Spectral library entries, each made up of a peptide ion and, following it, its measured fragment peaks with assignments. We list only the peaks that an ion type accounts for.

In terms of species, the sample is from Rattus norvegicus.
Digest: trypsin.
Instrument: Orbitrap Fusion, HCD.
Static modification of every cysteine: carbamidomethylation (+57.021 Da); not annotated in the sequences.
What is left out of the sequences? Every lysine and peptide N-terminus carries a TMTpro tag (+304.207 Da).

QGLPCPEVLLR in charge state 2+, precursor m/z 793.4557
x: 158.0923 | ab: 10 | ion: y1-NH3; x: 175.1189 | ab: 57 | ion: y1; x: 199.1075 | ab: 6 | ion: internal-PE-CO; x: 227.1026 | ab: 21 | ion: internal-PE; x: 230.0957 | ab: 8 | ion: internal-PC-CO; x: 258.0905 | ab: 25 | ion: internal-PC; x: 271.1763 | ab: 10 | ion: y2-NH3; x: 288.2030 | ab: 12 | ion: y2
x: 305.2143 | ab: 26 | ion: cleaved tag; x: 326.1710 | ab: 24 | ion: internal-PEV; x: 401.2870 | ab: 9 | ion: y3; x: 405.2779 | ab: 16 | ion: a1; x: 433.2728 | ab: 46 | ion: b1; x: 439.2549 | ab: 13 | ion: internal-PEVL; x: 484.1860 | ab: 27 | ion: internal-PCPE; x: 490.2942 | ab: 52 | ion: b2
x: 500.3553 | ab: 42 | ion: y4; x: 552.3397 | ab: 6 | ion: internal-PEVLL; x: 575.3835 | ab: 45 | ion: a3; x: 583.2540 | ab: 14 | ion: internal-PCPEV; x: 603.3782 | ab: 100 | ion: b3; x: 696.3383 | ab: 15 | ion: internal-PCPEVL; x: 709.4247 | ab: 9 | ion: y6-NH3; x: 726.4500 | ab: 19 | ion: y6
x: 784.9427 | ab: 6 | ion: prec-NH3²⁺; x: 860.4613 | ab: 30 | ion: b5; x: 886.4797 | ab: 6 | ion: y7; x: 966.5085 | ab: 11 | ion: y8-NH3; x: 983.5334 | ab: 83 | ion: y8; x: 1086.5569 | ab: 15 | ion: b7; x: 1096.6189 | ab: 8 | ion: y9; x: 1153.6400 | ab: 46 | ion: y10
x: 1185.6246 | ab: 6 | ion: b8
Assignment confidence: 99%

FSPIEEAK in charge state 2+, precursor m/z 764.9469
x: 305.2144 | ab: 57 | ion: cleaved tag; x: 340.1867 | ab: 7 | ion: internal-PIE; x: 424.2879 | ab: 48 | ion: a1; x: 427.2187 | ab: 7 | ion: internal-SPIE; x: 451.3198 | ab: 59 | ion: y1; x: 452.2827 | ab: 100 | ion: b1; x: 469.2293 | ab: 8 | ion: internal-PIEE; x: 511.3198 | ab: 17 | ion: a2
x: 521.3043 | ab: 9 | ion: b2-H2O; x: 522.3569 | ab: 48 | ion: y2; x: 539.3147 | ab: 80 | ion: b2; x: 633.3882 | ab: 6 | ion: y3-H2O; x: 651.3996 | ab: 30 | ion: y3; x: 721.4565 | ab: 21 | ion: a4; x: 749.4517 | ab: 24 | ion: b4; x: 780.4420 | ab: 34 | ion: y4
x: 878.4937 | ab: 26 | ion: b5; x: 990.5787 | ab: 53 | ion: y6; x: 1007.5365 | ab: 32 | ion: b6; x: 1077.6102 | ab: 30 | ion: y7; x: 1078.5736 | ab: 11 | ion: b7
Assignment confidence: 99%